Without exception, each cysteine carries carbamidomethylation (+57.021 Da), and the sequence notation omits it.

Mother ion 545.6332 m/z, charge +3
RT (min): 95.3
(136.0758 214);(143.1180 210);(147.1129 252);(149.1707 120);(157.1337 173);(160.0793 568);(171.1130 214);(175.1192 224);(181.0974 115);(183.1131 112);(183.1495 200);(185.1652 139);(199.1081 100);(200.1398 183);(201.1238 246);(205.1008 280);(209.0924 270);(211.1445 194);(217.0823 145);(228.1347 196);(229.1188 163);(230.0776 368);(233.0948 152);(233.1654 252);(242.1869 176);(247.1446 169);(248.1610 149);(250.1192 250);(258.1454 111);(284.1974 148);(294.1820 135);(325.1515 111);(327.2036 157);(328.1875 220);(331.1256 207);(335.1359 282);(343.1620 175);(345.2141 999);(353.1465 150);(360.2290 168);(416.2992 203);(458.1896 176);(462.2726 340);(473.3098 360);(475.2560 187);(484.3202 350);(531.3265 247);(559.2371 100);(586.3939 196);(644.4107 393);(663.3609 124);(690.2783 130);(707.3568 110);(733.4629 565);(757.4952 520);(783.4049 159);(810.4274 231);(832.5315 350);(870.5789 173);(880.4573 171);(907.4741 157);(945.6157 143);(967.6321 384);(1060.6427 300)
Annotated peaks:
y1+: 147.1129
y2+: 248.1610
y3+: 345.2141
y4+: 473.3098
y5+: 586.3939
y6+: 733.4629
y7+: 832.5315
y8+: 945.6157
y9+: 1060.6427
b2+: 233.0948
b6+: 690.2783
y3-H2O+: 327.2036
y3-NH3+: 328.1875
a2+: 205.1008
int(TDN): 331.1256
int(DNI): 343.1620
int(IVF): 360.2290
int(DNID): 458.1896
int(DIVF): 475.2560
Possible identities: {"MTDNIDIVFLKPTK": 0.99}
Formula: C74H123N17O22S
Precursor error: +1.7 ppm
Share of listed intensity explained: 35%
Bonds covered: 10 of 13
Source protein: Cell division protein SepF (HMPREF0397_0089, D5RA54)
Organism: Fusobacterium nucleatum
Precursor neutral mass: 1633.878 Da

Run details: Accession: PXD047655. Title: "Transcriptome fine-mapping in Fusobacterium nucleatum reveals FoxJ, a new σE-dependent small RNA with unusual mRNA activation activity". The material is from Fusobacterium nucleatum subsp. nucleatum ATCC 23726. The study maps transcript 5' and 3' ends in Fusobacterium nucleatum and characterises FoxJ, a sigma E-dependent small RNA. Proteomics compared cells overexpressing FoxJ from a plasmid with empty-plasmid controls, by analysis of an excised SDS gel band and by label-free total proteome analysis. Sample details: strain: ATCC 23726; material: cells; genome: NZ_CP028109.1. Digested with trypsin. The peptide ions were fragmented by HCD; the mass spectrometer was Orbitrap Fusion.